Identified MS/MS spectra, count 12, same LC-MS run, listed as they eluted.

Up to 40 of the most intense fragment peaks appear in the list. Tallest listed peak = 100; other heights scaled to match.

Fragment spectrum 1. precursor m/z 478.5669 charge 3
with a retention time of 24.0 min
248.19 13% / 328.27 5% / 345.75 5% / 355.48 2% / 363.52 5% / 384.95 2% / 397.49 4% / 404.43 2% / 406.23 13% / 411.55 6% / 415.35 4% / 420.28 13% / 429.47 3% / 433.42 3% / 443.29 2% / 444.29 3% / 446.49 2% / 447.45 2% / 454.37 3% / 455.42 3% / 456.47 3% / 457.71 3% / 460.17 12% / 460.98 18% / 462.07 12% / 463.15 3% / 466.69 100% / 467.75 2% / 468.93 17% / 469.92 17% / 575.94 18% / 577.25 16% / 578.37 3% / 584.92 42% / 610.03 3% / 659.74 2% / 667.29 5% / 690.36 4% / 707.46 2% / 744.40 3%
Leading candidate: ERENGGTLDVDTK (confidence 99%)
PTMs: none
Peak identities: 248.19 -> y2 | 577.25 -> y5 | 690.36 -> y6 | 345.75 -> y6^2+ | 415.35 -> b3 | 744.40 -> b7 | 420.28 -> b8-H2O^2+ | 584.92 -> b11-H2O^2+ | 578.37 -> y5 isotope

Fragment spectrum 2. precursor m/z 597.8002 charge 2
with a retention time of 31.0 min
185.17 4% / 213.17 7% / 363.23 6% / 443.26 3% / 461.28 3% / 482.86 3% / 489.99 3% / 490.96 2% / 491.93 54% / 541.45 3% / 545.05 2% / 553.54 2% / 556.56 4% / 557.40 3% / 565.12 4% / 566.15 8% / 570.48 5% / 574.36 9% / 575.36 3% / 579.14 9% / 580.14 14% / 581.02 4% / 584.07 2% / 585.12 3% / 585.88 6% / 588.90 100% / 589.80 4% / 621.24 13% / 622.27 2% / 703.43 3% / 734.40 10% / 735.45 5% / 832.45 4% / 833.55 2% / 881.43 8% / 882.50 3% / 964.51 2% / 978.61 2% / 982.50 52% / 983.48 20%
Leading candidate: IVTM[Oxidation]IEESEK (confidence 99%)
PTMs: oxidation on M4
Peak identities: 363.23 -> y3 | 621.24 -> y5 | 734.40 -> y6 | 881.43 -> y7 | 982.50 -> y8 | 491.93 -> y8^2+ | 541.45 -> y9^2+ | 213.17 -> b2 | 461.28 -> b4 | 574.36 -> b5 | 703.43 -> b6 | 832.45 -> b7 | 964.51 -> y8-H2O | 443.26 -> b4-H2O | 185.17 -> a2 | 588.90 -> prec-H2O^2+ | 575.36 -> b5 isotope | 622.27 -> y5 isotope | 735.45 -> y6 isotope | 833.55 -> b7 isotope | 882.50 -> y7 isotope | 983.48 -> y8 isotope

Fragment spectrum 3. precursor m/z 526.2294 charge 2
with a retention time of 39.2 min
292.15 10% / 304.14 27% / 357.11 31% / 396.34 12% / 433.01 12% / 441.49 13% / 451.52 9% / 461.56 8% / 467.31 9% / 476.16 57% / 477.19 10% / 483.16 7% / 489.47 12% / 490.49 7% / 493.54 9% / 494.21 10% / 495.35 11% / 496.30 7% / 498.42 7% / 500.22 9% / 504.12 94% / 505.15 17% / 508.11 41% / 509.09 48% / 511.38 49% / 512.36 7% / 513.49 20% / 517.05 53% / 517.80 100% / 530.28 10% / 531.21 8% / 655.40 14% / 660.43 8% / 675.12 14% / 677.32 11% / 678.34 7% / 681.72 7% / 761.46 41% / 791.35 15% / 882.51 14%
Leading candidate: EMNFPEER (confidence 99%)
PTMs: none
Peak identities: 304.14 -> y2 | 530.28 -> y4 | 677.32 -> y5 | 791.35 -> y6 | 396.34 -> y6^2+ | 461.56 -> y7^2+ | 357.11 -> b3-H2O | 504.12 -> b4-H2O | 494.21 -> a4 | 517.05 -> prec-H2O^2+

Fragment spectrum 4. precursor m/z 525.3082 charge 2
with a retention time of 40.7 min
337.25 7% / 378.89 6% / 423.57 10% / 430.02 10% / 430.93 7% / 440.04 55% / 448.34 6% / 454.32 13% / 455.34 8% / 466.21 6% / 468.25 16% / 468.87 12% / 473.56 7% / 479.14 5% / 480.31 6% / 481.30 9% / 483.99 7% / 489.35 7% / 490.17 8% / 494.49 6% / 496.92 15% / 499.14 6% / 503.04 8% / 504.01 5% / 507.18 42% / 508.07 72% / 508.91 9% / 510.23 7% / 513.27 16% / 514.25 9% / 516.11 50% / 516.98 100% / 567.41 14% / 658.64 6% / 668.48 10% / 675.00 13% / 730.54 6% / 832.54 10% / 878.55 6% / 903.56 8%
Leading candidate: NGPLTLGLHK (confidence 99%)
PTMs: none
Peak identities: 454.32 -> y4 | 567.41 -> y5 | 668.48 -> y6 | 878.55 -> y8 | 440.04 -> y8^2+ | 468.25 -> y9^2+ | 903.56 -> b9 | 466.21 -> b5-NH3 | 516.11 -> prec-H2O^2+

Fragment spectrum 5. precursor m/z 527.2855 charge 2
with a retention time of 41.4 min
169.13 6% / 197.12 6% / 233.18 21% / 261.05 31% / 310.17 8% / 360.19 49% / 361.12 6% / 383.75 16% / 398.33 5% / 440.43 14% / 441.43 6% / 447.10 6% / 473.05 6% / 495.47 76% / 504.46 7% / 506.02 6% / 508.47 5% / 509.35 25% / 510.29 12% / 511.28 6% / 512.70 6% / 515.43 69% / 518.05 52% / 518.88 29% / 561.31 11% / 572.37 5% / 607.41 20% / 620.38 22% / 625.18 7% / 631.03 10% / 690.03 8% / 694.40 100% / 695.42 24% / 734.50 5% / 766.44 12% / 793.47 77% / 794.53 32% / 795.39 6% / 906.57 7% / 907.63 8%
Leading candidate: M[Oxidation]LVSPSIYK (confidence 99%)
PTMs: oxidation on M1
Peak identities: 310.17 -> y2 | 510.29 -> y4 | 607.41 -> y5 | 694.40 -> y6 | 793.47 -> y7 | 906.57 -> y8 | 261.05 -> b2 | 360.19 -> b3 | 447.10 -> b4 | 907.63 -> b8 | 233.18 -> a2 | 518.05 -> prec-H2O^2+ | 361.12 -> b3 isotope | 695.42 -> y6 isotope | 794.53 -> y7 isotope

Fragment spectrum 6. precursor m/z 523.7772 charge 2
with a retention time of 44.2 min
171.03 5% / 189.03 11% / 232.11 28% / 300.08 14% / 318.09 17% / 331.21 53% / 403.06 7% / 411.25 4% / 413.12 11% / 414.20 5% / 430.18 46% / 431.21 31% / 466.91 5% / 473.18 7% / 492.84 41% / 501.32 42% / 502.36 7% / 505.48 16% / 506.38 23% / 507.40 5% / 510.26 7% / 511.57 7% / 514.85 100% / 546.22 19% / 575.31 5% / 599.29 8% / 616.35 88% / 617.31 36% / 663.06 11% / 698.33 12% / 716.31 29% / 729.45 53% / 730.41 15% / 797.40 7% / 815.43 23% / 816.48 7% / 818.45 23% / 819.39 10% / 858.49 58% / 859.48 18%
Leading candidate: TSELDAVVGR (confidence 99%)
PTMs: none
Peak identities: 232.11 -> y2 | 331.21 -> y3 | 430.18 -> y4 | 501.32 -> y5 | 616.35 -> y6 | 729.45 -> y7 | 858.49 -> y8 | 473.18 -> y9^2+ | 189.03 -> b2 | 318.09 -> b3 | 546.22 -> b5 | 716.31 -> b7 | 815.43 -> b8 | 171.03 -> b2-H2O | 300.08 -> b3-H2O | 413.12 -> b4-H2O | 698.33 -> b7-H2O | 797.40 -> b8-H2O | 514.85 -> prec-H2O^2+ | 502.36 -> y5 isotope | 730.41 -> y7 isotope | 816.48 -> b8 isotope | 859.48 -> y8 isotope

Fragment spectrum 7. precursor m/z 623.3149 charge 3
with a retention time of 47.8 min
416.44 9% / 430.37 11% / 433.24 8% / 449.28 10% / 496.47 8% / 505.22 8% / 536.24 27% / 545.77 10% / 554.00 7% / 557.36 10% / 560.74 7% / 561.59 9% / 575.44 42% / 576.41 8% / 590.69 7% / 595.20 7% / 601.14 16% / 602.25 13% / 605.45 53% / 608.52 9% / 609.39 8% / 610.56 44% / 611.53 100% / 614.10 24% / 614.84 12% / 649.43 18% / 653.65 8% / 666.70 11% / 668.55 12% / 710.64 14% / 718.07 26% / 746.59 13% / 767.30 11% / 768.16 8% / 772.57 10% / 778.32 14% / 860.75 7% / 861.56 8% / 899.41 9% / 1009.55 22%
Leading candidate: EKDIM[Oxidation]ILGSSELSNSTK (confidence 99%)
PTMs: oxidation on M5
Peak identities: 449.28 -> y4 | 536.24 -> y5 | 649.43 -> y6 | 778.32 -> y7 | 433.24 -> y8^2+ | 1009.55 -> y10 | 505.22 -> y10^2+ | 746.59 -> b6 | 430.37 -> b7^2+ | 545.77 -> b10^2+ | 610.56 -> b11^2+ | 710.64 -> b13^2+ | 767.30 -> b14^2+ | 496.47 -> y10-H2O^2+

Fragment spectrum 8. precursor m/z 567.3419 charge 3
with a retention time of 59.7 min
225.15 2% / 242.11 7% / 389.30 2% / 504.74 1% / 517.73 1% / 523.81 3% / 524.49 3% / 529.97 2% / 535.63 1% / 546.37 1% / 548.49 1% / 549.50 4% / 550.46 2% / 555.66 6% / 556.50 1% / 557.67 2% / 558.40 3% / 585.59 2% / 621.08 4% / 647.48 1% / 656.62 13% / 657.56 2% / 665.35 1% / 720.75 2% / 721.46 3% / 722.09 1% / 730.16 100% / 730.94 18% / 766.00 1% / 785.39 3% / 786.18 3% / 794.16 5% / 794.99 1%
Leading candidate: IQFAATNPIKEVLKK (confidence 90%)
PTMs: none
Peak identities: 621.08 -> y11^2+ | 656.62 -> y12^2+ | 730.16 -> y13^2+ | 794.16 -> y14^2+ | 242.11 -> b2

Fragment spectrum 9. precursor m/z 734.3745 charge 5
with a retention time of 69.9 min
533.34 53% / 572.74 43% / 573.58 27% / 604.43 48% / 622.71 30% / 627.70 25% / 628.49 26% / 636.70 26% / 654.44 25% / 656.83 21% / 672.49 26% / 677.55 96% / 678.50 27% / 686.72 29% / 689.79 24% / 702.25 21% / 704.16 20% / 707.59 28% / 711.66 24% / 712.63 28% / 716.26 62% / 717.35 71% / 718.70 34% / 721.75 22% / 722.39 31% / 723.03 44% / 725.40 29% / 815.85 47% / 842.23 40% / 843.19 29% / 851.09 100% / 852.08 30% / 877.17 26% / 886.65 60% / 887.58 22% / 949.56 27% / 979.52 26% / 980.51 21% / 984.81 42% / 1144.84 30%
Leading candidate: AGEAKEEVVEETVEEAAPVSEAAVVPVSTGVAGETVK (confidence 90%)
PTMs: none
Peak identities: 533.34 -> y5 | 604.43 -> y6 | 1144.84 -> y12 | 622.71 -> y13^2+ | 707.59 -> y15^2+ | 686.72 -> b13^2+ | 815.85 -> b15^2+ | 886.65 -> b17^2+ | 851.09 -> y18^2+ or b16^2+ | 984.81 -> y21^2+ or b19^2+

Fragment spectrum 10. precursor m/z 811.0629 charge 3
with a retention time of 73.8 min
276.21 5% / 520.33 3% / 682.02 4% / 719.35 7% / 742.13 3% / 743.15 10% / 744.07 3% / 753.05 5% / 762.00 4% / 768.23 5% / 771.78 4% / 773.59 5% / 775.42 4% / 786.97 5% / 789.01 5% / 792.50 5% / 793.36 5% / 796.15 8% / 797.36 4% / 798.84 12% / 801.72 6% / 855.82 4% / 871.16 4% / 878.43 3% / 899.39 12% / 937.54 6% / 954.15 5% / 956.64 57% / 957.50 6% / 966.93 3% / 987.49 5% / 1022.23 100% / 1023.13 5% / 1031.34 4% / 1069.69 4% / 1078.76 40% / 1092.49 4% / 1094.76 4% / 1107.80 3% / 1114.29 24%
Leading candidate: GFALMDDSSSIGLTDEEFQIKK (confidence 90%)
PTMs: none
Peak identities: 792.50 -> y6 | 899.39 -> y16^2+ | 956.64 -> y17^2+ | 1022.23 -> y18^2+ | 1078.76 -> y19^2+ | 1114.29 -> y20^2+ | 743.15 -> y20^3+ | 276.21 -> b3 | 520.33 -> b5 | 775.42 -> y6-NH3

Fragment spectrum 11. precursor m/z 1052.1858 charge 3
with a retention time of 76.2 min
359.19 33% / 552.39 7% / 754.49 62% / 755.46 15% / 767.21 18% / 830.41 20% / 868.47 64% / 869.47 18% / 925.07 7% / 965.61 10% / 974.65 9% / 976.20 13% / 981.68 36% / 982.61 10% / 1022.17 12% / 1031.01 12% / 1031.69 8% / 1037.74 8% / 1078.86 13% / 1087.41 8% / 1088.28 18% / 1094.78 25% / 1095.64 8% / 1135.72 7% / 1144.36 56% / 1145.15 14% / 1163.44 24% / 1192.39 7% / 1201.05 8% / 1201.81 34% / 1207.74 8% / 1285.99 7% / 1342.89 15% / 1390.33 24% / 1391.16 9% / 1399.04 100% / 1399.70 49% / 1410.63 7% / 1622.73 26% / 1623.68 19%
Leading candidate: VLPEEDM[Oxidation]PFM[Oxidation]ENGTPLDIILNPQGIPSR (confidence 90%)
PTMs: oxidation on M7 and oxidation on M10
Peak identities: 359.19 -> y3 | 754.49 -> y7 | 868.47 -> y8 | 981.68 -> y9 | 1094.78 -> y10 | 1207.74 -> y11 | 767.21 -> y14^2+ | 1163.44 -> y21^2+ | 830.41 -> b7 | 1622.73 -> b14 | 974.65 -> b17^2+ | 1031.01 -> b18^2+ | 1087.41 -> b19^2+ | 1144.36 -> b20^2+ | 1201.05 -> b21^2+ | 1399.04 -> b25^2+ | 965.61 -> b17-H2O^2+ | 1022.17 -> b18-H2O^2+ | 1192.39 -> b21-H2O^2+ | 755.46 -> y7 isotope | 869.47 -> y8 isotope | 982.61 -> y9 isotope | 1095.64 -> y10 isotope | 1623.68 -> b14 isotope

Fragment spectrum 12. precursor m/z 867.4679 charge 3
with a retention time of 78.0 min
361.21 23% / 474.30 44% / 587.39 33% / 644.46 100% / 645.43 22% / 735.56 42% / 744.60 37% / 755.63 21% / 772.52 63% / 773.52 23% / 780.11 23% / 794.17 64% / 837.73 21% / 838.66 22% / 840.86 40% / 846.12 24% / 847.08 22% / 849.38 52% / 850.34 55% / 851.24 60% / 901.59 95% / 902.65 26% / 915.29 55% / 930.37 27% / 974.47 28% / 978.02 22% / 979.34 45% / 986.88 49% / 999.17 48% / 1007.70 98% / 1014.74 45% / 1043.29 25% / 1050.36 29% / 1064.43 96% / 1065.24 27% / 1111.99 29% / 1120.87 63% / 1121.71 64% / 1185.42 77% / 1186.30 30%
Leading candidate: ESADIILLEKDLM[Oxidation]VLEQGIIEGR (confidence 99%)
PTMs: oxidation on M13
Peak identities: 361.21 -> y3 | 474.30 -> y4 | 587.39 -> y5 | 644.46 -> y6 | 772.52 -> y7 | 901.59 -> y8 | 1014.74 -> y9 | 930.37 -> y16^2+ | 986.88 -> y17^2+ | 1043.29 -> y18^2+ | 744.60 -> b13^2+ | 794.17 -> b14^2+ | 850.34 -> b15^2+ | 915.29 -> b16^2+ | 979.34 -> b17^2+ | 1007.70 -> b18^2+ | 1064.43 -> b19^2+ | 1120.87 -> b20^2+ | 1185.42 -> b21^2+ | 735.56 -> b13-H2O^2+ | 645.43 -> y6 isotope | 773.52 -> y7 isotope | 902.65 -> y8 isotope

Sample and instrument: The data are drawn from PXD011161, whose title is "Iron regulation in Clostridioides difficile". The analysed material came from Clostridioides difficile 050-P50-2011. Digestion: trypsin. Mass spectrometer: LTQ Orbitrap Elite. Fragmentation method: CID. MS2 resolution: low (0.5 m/z tolerance).